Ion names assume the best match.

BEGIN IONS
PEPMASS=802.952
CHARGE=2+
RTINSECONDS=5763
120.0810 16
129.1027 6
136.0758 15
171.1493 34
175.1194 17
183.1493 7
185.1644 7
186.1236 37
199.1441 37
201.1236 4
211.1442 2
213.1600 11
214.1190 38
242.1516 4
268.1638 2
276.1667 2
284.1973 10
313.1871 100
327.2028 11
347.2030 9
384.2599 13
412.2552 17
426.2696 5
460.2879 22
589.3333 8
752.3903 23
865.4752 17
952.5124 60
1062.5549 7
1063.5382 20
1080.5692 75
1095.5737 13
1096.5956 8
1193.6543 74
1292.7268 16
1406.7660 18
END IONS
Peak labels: 175.1194 y(1) +R | 276.1667 y(2) +T | 347.2030 y(3) +A | 460.2879 y(4) +I | 589.3333 y(5) +E | 752.3903 y(6) +Y | 865.4752 y(7) +L | 952.5124 y(8) +S | 1080.5692 y(9) +Q | 1193.6543 y(10) +L | 1292.7268 y(11) +V | 1406.7660 y(12) +N | 199.1441 b(2) +VV | 313.1871 b(3) +N | 412.2552 b(4) +V | 1062.5549 y(9)-H2O | 1063.5382 y(9)-NH3 | 171.1493 a(2) | 384.2599 a(4) | 185.1644 VL-CO internal | 186.1236 VN-CO internal | 201.1236 SL internal | 213.1600 VL internal | 214.1190 VN internal | 242.1516 LQ internal | 327.2028 NVL internal | 426.2696 VNVL internal | 136.0758 immonium Y
Best match: VVNVLQSLYEIATR (0.99)
Formula: C72H121N19O22; Calculated monoisotopic mass: 1603.8934 Da

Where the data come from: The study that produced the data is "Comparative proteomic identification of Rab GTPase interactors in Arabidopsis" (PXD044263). The sample under study is from Arabidopsis thaliana. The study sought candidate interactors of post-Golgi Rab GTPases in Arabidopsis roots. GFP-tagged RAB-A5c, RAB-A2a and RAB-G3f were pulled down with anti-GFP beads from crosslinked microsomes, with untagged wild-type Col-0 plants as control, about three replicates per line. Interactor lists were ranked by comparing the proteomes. Recorded for this sample: strain: Col-0; material: roots; treatment: naphthyl acetic acid; dose: 5 µM; time: 3 days after treatment (17 days growth); medium: 0.3x Murashige and Skoog, 1% sucrose, liquid; extract: anti-GFP co-immunoprecipitation of crosslinked microsomes. For digestion, trypsin was used. Mass spectrometer used: Q Exactive.